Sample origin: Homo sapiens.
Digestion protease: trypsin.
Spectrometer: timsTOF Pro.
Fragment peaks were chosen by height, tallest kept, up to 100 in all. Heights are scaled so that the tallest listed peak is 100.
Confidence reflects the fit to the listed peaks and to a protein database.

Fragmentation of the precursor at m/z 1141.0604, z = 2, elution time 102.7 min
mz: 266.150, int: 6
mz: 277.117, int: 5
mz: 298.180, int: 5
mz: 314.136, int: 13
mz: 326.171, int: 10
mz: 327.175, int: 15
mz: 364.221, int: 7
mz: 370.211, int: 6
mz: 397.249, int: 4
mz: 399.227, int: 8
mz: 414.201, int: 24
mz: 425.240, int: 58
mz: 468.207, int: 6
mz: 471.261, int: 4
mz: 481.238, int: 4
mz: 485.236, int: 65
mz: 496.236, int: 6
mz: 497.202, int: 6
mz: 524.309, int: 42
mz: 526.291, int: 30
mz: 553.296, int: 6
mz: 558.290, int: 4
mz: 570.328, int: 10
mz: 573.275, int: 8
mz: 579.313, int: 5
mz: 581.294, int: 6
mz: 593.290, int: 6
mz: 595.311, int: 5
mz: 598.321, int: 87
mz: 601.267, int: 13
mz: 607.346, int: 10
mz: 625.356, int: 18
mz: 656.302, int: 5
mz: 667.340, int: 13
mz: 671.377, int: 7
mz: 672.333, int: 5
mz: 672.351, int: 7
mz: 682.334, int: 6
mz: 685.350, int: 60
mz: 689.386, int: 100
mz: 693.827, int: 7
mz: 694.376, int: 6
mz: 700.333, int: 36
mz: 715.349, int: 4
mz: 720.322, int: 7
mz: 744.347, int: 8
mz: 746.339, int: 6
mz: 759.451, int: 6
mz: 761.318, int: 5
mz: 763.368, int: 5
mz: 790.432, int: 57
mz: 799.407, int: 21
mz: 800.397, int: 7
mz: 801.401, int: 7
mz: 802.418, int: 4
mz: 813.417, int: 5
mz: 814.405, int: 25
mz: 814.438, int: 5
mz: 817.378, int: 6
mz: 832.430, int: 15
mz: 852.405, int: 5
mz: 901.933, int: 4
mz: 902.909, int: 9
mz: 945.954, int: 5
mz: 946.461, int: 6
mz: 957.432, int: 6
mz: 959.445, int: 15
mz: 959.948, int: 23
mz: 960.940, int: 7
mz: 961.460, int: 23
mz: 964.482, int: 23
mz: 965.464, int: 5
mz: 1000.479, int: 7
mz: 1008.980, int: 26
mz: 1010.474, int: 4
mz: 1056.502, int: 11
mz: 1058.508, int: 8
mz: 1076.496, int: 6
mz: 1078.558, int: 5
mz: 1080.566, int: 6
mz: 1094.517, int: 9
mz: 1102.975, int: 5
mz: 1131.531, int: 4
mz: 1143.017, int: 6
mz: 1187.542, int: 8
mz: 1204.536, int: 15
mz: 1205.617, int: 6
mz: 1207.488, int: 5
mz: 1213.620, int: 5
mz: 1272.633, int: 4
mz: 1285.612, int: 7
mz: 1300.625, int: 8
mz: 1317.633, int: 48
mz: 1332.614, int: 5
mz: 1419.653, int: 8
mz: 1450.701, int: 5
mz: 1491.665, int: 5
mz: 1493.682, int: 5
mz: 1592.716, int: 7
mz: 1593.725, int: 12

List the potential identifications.
DVAQALSFEDQIC[Propionamide]TPDLVVF (confidence 99%)

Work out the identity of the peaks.
364.221 [y(3)], 689.386 [y(6)], 790.432 [y(7)], 964.482 [y(8)], 1205.617 [y(10)], 414.201 [b(4)], 485.236 [b(5)], 598.321 [b(6)], 685.350 [b(7)], 832.430 [b(8)], 961.460 [b(9)], 1076.496 [b(10)], 1204.536 [b(11)], 1317.633 [b(12)], 1491.665 [b(13)], 1592.716 [b(14)], 671.377 [y(6)-H2O], 946.461 [y(8)-H2O], 468.207 [b(5)-NH3], 581.294 [b(6)-NH3], 667.340 [b(7)-H2O], 814.405 [b(8)-H2O], 1187.542 [b(11)-NH3], 1300.625 [b(12)-NH3], 277.117 [internal FE], 314.136 [internal TPD], 326.171 [internal PDL], 425.240 [internal PDLV], 524.309 [internal PDLVV], 1593.725 [b(14) isotope]

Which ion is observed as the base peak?
m/z 689.386 represents y(6), namely the last 6 residues (PDLVVF), charge 1+.

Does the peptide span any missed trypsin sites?
There are none.

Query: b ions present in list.
b4, b5, b6, b7, b8, b9, b10, b11, b12, b13 and b14.